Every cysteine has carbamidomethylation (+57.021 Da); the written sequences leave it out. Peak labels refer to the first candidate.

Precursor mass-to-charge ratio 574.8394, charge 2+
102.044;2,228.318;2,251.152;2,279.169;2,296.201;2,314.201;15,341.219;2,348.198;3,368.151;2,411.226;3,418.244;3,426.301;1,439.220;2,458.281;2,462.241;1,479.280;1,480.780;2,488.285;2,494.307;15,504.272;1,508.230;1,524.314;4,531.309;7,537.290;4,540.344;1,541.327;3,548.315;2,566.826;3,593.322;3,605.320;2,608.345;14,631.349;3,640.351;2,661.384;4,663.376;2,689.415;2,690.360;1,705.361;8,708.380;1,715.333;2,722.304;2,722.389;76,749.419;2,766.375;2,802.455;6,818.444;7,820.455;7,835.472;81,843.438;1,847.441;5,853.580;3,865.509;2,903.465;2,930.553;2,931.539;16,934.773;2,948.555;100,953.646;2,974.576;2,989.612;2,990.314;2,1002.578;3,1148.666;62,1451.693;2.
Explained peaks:
- 296.201: b3-H2O
- 314.201: b3
- 348.198: internal PLH
- 418.244: y7^2
- 462.241: internal NPLH
- 494.307: y4
- 524.314: b5-NH3
- 541.327: b5
- 608.345: y5
- 705.361: y6-NH3
- 722.389: y6
- 818.444: y7-NH3
- 835.472: y7
- 865.509: b8
- 931.539: y8-NH3
- 948.555: y8
- 974.576: a9
- 1002.578: b9
- 1148.666: parent
Candidate: SLLLNNPLHK, high
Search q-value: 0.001; Cleavage: one end was not made by the enzyme

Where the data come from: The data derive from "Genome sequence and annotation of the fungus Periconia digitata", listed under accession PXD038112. Taxonomy: Periconia digitata. Recorded for this sample: strain: Y3 (CNCM I-4278); material: mycelium. Protease used: trypsin. Recorded on timsTOF Pro.